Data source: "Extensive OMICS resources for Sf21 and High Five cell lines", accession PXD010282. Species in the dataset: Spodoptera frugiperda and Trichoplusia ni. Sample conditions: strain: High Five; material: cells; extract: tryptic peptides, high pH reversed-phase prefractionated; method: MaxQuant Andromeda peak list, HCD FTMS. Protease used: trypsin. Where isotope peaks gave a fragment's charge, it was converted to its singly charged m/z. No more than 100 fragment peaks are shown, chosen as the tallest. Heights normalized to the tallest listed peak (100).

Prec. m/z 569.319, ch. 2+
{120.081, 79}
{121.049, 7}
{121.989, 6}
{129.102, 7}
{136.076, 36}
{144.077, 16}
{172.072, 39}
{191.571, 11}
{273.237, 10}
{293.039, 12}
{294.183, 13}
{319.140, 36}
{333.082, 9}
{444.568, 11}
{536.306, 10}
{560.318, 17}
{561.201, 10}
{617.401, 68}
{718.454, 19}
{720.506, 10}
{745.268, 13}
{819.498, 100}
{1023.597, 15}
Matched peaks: 294.183 (y2 +FK), 617.401 (y5 +PLL), 718.454 (y6 +T), 819.498 (y7 +T), 1023.597 (y9 +GF), 172.072 (b2 +NG), 319.140 (b3 +F), 129.102 (y1-H2O), 144.077 (a2), 560.318 (p-H2O²⁺), 120.081 (immonium F)
Likeliest peptide: NGFTTPLLFK
Estimated confidence: 0.99
Elemental formula: C55H84N12O14 | Theoretical neutral mass: 1136.6230 Da | Bonds covered: 6 of 9 | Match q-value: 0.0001 | Observed mass: 1136.623 Da | Order not fixed by the main ion series: P6-L8, F9-K10